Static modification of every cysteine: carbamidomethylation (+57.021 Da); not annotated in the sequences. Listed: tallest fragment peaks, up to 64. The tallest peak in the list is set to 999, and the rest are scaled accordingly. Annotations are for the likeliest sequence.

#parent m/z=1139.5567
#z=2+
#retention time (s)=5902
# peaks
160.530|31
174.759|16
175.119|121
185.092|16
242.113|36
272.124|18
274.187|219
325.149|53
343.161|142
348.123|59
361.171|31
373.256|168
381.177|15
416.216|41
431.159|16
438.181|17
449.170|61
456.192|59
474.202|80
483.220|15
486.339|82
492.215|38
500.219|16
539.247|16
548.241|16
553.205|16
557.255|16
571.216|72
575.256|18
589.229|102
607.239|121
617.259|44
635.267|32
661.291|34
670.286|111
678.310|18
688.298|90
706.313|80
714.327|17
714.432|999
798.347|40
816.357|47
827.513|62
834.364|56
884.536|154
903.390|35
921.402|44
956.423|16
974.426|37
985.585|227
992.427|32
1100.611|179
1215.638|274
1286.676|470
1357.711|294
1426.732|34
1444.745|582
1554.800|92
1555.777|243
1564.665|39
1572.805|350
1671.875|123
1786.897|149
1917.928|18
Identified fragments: 175.119 y1, 274.187 y2, 373.256 y3, 486.339 y4, 714.432 y6, 827.513 y7, 884.536 y8, 985.585 y9, 1100.611 y10, 1215.638 y11, 1286.676 y12, 1357.711 y13, 1444.745 y14, 1572.805 y15, 1671.875 y16, 1786.897 y17, 1917.928 y18, 361.171 b4, 492.215 b5, 607.239 b6, 706.313 b7, 834.364 b8, 921.402 b9, 992.427 b10, 1564.665 b16, 1426.732 y14-H2O, 1554.800 y15-H2O, 1555.777 y15-NH3, 242.113 b3-H2O, 343.161 b4-H2O, 474.202 b5-H2O, 589.229 b6-H2O, 688.298 b7-H2O, 816.357 b8-H2O, 903.390 b9-H2O, 974.426 b10-H2O, 678.310 a7, 348.123 internal TMD, 449.170 internal TTMD
Suggested sequence: ASTTMDVQSAADDTGLPMLVVR
Probability correct: 0.99
Modifications: none; Theoretical neutral mass: 2277.0981 Da; Explained intensity: 89%; Backbone bonds with an ion: 17 of 21; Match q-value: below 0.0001

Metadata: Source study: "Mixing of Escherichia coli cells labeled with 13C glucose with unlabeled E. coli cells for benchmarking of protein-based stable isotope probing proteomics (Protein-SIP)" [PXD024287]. The sample analysed here came from Escherichia coli. Sample conditions: strain: K-12; material: cell pellet; medium: M9 minimal medium with glucose. Digest: trypsin. MS instrument: Q Exactive Plus | fragmentation: HCD.